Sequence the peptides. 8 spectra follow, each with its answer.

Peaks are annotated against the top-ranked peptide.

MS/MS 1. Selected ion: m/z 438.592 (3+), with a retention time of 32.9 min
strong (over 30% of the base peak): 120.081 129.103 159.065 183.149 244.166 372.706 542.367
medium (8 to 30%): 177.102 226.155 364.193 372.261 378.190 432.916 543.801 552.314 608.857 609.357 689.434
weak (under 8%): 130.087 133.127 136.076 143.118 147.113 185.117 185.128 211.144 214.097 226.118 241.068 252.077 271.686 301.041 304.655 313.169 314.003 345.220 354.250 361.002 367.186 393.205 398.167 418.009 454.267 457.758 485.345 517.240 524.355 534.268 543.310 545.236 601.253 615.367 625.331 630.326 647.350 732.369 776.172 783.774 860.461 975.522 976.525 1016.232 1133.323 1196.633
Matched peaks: 129.103 (y1-H2O) | 542.367 (y5) | 183.149 (a2) | 244.166 (y2) | 120.081 (immonium F) | 552.314 (y10^2) | 226.155 (y2-H2O) | 372.261 (y3) | 689.434 (y6) | 432.916 (precursor-NH3^3) | 378.190 (b7-NH3^2) | 543.801 (y10-NH3^2) | 608.857 (y11^2) | 211.144 (b2) | 304.655 (b6-NH3^2) | 976.525 (y9+i) | 345.220 (y6^2) | 543.310 (y10-H2O^2) | 975.522 (y9) | 454.267 (b4) | 625.331 (b6) | 271.686 (y5^2) | 313.169 (b6^2) | 485.345 (y4) | 130.087 (y1-NH3) | 147.113 (y1) | 354.250 (y3-H2O)
Best candidate: PIKDNGFGIKPK, probability 99%

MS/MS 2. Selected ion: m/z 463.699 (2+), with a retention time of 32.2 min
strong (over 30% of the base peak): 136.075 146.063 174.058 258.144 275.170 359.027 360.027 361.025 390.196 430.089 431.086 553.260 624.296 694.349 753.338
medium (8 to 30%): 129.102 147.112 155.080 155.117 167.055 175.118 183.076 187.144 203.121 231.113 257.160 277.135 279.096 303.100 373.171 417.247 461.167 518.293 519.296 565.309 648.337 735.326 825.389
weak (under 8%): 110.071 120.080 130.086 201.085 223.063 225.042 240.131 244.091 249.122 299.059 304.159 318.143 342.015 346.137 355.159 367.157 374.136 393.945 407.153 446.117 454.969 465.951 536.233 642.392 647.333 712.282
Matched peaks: 146.063 (a1) | 753.338 (y6) | 624.296 (y5) | 174.058 (b1) | 136.075 (immonium Y) | 553.260 (y4) | 258.144 (y2-NH3) | 275.170 (y2) | 390.196 (y3) | 303.100 (b2) | 735.326 (y6-H2O) | 257.160 (y2-H2O) | 129.102 (y1-H2O) | 277.135 (y4^2) | 373.171 (y3-NH3) | 279.096 (int YD) | 183.076 (int EA-H2O) | 147.112 (y1) | 201.085 (int EA) | 536.233 (y4-NH3) | 374.136 (b3) | 407.153 (int YDQ) | 244.091 (int DQ) | 130.086 (y1-NH3)
Best candidate: [Acetyl]-MEAYDQK, probability 99%

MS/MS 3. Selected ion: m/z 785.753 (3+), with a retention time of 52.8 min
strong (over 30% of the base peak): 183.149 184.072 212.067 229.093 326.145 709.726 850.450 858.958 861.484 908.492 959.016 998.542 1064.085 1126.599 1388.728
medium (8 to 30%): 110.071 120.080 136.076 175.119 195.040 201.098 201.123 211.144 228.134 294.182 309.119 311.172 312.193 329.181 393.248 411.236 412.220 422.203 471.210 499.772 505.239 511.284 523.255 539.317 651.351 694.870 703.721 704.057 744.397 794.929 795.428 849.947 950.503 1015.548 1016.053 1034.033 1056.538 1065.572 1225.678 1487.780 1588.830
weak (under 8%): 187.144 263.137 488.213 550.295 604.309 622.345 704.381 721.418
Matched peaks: 861.484 (y7) | 959.016 (y16^2) | 183.149 (int PI-CO) | 229.093 (b2) | 998.542 (y8) | 850.450 (b8-H2O) | 858.958 (y14^2) | 212.067 (b2-NH3) | 1126.599 (y9) | 1064.085 (y18^2) | 1388.728 (y11) | 709.726 (y18^3) | 326.145 (b3) | 908.492 (y15^2) | 211.144 (int PI) | 795.428 (y13^2+i) | 312.193 (int PIT) | 175.119 (y1) | 694.870 (y11^2) | 1225.678 (y10) | 794.929 (y13^2) | 309.119 (b3-NH3) | 136.076 (immonium Y) | 294.182 (int PIT-H2O) | 1016.053 (y17^2+i) | 651.351 (y5) | 523.255 (b5-NH3) | 110.071 (immonium H) | 744.397 (y12^2) | 950.503 (b9-NH3) | 329.181 (int TVQ) | 539.317 (int PITVQ) | 201.123 (int TV) | 1015.548 (y17^2) | 311.172 (int TVQ-H2O) | 201.098 (a2) | 422.203 (b4-NH3) | 849.947 (y14-H2O^2) | 228.134 (int VQ) | 120.080 (immonium F) | 499.772 (y8^2) | 263.137 (int VY) | 550.295 (y4)
Best candidate: NNPITVQTVYVQHPITFLDR, probability 99%

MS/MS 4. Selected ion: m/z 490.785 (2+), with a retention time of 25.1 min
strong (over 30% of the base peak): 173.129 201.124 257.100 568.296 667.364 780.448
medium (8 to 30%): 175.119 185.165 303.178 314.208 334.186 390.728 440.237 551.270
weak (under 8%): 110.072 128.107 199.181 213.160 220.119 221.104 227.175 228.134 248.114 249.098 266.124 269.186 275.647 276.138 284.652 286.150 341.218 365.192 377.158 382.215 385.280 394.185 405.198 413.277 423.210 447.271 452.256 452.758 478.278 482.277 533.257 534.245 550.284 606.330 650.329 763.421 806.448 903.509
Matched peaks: 173.129 (a2) | 780.448 (y6) | 667.364 (y5) | 568.296 (y4) | 201.124 (b2) | 390.728 (y6^2) | 440.237 (y3) | 314.208 (b3) | 303.178 (y2) | 185.165 (int LV-CO) | 175.119 (y1) | 334.186 (y5^2) | 551.270 (y4-NH3) | 763.421 (y6-NH3) | 276.138 (y4-NH3^2) | 213.160 (int LV) | 550.284 (y4-H2O) | 423.210 (y3-NH3) | 266.124 (int QH) | 110.072 (immonium H) | 413.277 (b4) | 286.150 (y2-NH3) | 284.652 (y4^2) | 447.271 (y7^2) | 382.215 (y6-NH3^2) | 394.185 (int QHQ) | 199.181 (int IL-CO) | 806.448 (b7) | 482.277 (precursor-NH3^2) | 365.192 (int VQH) | 227.175 (int IL) | 478.278 (int LVQH) | 341.218 (int LVQ) | 228.134 (int VQ) | 385.280 (a4)
Best candidate: SILVQHQR, probability 99%

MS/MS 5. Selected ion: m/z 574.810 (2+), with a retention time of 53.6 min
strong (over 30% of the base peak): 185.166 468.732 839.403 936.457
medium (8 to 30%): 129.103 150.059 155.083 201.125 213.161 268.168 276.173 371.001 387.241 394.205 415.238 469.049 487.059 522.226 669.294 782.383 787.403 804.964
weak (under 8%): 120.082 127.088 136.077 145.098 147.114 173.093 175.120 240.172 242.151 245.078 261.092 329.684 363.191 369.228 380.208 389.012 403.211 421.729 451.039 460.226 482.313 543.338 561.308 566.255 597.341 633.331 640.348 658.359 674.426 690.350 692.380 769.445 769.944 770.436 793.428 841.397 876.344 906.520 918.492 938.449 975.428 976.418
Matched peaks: 468.732 (y8^2) | 185.166 (a2) | 936.457 (y8) | 839.403 (y7) | 155.083 (int PG) | 669.294 (y5) | 268.168 (int PGL) | 522.226 (y4) | 213.161 (b2) | 782.383 (y6) | 150.059 (y1) | 415.238 (int PGLF) | 276.173 (int FK) | 658.359 (int PGLFKD) | 120.082 (immonium F) | 245.078 (int DE) | 261.092 (y2-H2O) | 127.088 (int PG-CO)
Best candidate: LVPGLFKDEM, probability 99%

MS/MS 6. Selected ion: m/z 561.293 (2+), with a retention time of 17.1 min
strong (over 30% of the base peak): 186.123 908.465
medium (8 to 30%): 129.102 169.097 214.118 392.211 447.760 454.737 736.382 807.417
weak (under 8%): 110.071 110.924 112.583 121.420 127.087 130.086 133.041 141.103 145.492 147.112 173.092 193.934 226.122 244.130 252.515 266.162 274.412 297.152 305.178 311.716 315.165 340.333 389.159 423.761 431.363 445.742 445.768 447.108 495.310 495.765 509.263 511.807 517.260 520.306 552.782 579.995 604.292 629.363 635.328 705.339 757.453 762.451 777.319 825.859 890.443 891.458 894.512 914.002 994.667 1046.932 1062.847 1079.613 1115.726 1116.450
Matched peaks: 186.123 (a2) | 908.465 (y9) | 214.118 (b2) | 129.102 (y1-H2O) | 807.417 (y8) | 736.382 (y7) | 454.737 (y9^2) | 392.211 (y4) | 635.328 (y6) | 890.443 (y9-H2O) | 315.165 (b3) | 297.152 (b3-H2O) | 520.306 (y5) | 147.112 (y1) | 173.092 (int TA) | 552.782 (precursor-NH3^2) | 244.130 (int DK) | 130.086 (y1-NH3) | 305.178 (y3)
Best candidate: NVTATDKSTGK, probability 99%

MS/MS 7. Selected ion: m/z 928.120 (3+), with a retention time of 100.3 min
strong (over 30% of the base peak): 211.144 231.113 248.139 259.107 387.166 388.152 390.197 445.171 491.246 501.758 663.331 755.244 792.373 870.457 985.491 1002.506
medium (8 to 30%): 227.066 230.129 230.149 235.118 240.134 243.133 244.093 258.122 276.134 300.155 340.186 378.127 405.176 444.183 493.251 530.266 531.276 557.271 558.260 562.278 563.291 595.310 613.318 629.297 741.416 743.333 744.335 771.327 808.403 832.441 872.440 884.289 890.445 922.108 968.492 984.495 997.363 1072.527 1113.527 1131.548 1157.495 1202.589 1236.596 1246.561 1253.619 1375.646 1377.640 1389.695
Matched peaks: 1002.506 (b9) | 248.139 (a2) | 792.373 (y7) | 445.171 (b4-NH3) | 663.331 (y6) | 390.197 (y3) | 259.107 (b2-NH3) | 211.144 (int PL) | 501.758 (b9^2) | 491.246 (y4) | 985.491 (b9-NH3) | 387.166 (b3-H2O) | 388.152 (b3-NH3) | 244.093 (y2-H2O) | 744.335 (b7-H2O+i) | 1375.646 (y12) | 340.186 (int EPL) | 562.278 (y5) | 230.149 (int TK) | 557.271 (b5-H2O) | 1246.561 (y11) | 629.297 (b6-NH3) | 1131.548 (y10) | 243.133 (int LE) | 276.134 (b2) | 300.155 (int EGL) | 258.122 (b2-H2O) | 613.318 (int PLETAT) | 743.333 (b7-H2O) | 493.251 (b9-NH3^2) | 984.495 (b9-H2O) | 1253.619 (y23^2) | 1113.527 (y10-H2O) | 922.108 (precursor-NH3^3) | 1072.527 (b10-NH3) | 1389.695 (b13-NH3) | 405.176 (b3) | 558.260 (b5-NH3) | 444.183 (b4-H2O)
Best candidate: QFEGLADKLSFGLEDEPLETATKEN as its M+1 isotope, probability 90%

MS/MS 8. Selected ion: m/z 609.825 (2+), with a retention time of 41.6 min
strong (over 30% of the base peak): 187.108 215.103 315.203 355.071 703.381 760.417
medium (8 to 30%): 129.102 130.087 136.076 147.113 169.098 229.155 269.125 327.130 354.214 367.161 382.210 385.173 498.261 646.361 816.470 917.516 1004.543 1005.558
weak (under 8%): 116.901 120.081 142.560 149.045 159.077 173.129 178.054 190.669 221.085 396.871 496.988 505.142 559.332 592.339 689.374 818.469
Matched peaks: 703.381 (y7) | 187.108 (a2) | 315.203 (y3) | 215.103 (b2) | 1004.543 (y10) | 498.261 (b5-H2O) | 816.470 (y8) | 917.516 (y9) | 385.173 (b4-H2O) | 129.102 (y1-H2O) | 130.087 (y1-NH3) | 147.113 (y1) | 646.361 (y6) | 169.098 (int PA) | 559.332 (y5)
Best candidate: DVSTLGSMLPAK, probability 99%

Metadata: The sample material stems from Homo sapiens. Precursors were fragmented using HCD.